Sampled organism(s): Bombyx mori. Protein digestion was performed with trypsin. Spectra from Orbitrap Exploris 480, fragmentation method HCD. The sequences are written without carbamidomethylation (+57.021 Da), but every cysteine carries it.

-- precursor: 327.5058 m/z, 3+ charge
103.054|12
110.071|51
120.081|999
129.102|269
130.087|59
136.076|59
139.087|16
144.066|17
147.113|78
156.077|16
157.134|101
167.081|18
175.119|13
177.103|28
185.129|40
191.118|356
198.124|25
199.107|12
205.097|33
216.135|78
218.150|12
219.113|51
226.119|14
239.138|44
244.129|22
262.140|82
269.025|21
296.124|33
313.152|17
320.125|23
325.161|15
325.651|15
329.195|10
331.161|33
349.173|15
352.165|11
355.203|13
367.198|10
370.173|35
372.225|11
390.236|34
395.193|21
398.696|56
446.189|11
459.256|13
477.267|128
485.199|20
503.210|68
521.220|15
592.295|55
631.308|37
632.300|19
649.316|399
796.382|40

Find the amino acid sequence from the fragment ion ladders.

The 3+ precursor ion, m/z 327.5058, has neutral mass 979.496 Da.

y series read C-terminus first; origin at water plus a proton (19.018):
y1 147.113: +128.095 = K
y2 262.140: +115.027 = D
y3 390.236: +128.096 = K
y4 477.267: +87.031 = S
y5 592.295: +115.028 = D
y6 649.316: +57.021 = G
y7 796.382: +147.066 = F
Delta mass, final y ion to intact peptide (MH+): 184.12 = possibly A + L/I

These singly charged ions give only part of the sequence: (184.12 Da)FGDSKDK.

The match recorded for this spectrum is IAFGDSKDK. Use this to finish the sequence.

184.12: IA, 184.121 by calculation
Whole peptide: calculated 979.497 Da, measured 979.496.

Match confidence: confident, 99%
Assigned peaks:
120.081,imm(F)
129.102,y1-H2O+
130.087,y1-NH3+
147.113,y1+
157.134,a2+
177.103,internal FG-CO
185.129,b2+
191.118,internal AF-CO
198.124,internal SK-H2O
205.097,internal FG
216.135,internal SK
219.113,internal AF
239.138,y4++
244.129,y2-H2O+
262.140,y2+
313.152,internal DSK-H2O
320.125,internal FGD
325.161,y6++
331.161,internal DSK
372.225,y3-H2O+
390.236,y3+
398.696,y7++
446.189,internal DSKD
459.256,y4-H2O+
477.267,y4+
592.295,y5+
631.308,y6-H2O+
649.316,y6+
796.382,y7+